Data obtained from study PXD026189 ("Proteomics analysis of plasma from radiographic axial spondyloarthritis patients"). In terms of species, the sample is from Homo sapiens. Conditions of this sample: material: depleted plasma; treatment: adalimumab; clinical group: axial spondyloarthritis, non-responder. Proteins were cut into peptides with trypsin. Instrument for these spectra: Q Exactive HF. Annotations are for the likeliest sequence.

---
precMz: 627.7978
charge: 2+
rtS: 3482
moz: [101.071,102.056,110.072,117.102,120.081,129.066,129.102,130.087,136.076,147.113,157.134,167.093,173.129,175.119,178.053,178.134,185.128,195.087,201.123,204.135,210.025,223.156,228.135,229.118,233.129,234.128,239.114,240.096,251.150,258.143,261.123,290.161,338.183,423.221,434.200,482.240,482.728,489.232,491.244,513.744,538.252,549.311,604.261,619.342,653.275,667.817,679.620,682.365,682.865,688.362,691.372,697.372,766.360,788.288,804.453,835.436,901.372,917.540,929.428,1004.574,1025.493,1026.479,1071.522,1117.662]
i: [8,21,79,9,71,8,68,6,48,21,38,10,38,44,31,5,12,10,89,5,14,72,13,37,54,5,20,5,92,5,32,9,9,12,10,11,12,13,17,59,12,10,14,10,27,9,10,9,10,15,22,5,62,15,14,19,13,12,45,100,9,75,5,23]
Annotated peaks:
y1 147.113
y3 423.221
y4 538.252
y5 653.275
y6 766.360
y7 929.428
y8 1026.479
y8(2+) 513.744
b2 229.118
b4 489.232
y1-H2O 129.102
y1-NH3 130.087
y2-H2O 258.143
a2 201.123
PYLDD internal 604.261
immonium F 120.081
immonium Y 136.076
Best candidate: VQ[+0.9840]PYLDDFQ[+0.9840]K [secure, 98%]
Theoretical neutral mass: 1253.5816 Da
Taxon: Homo sapiens
Neutral mass: 1253.581 Da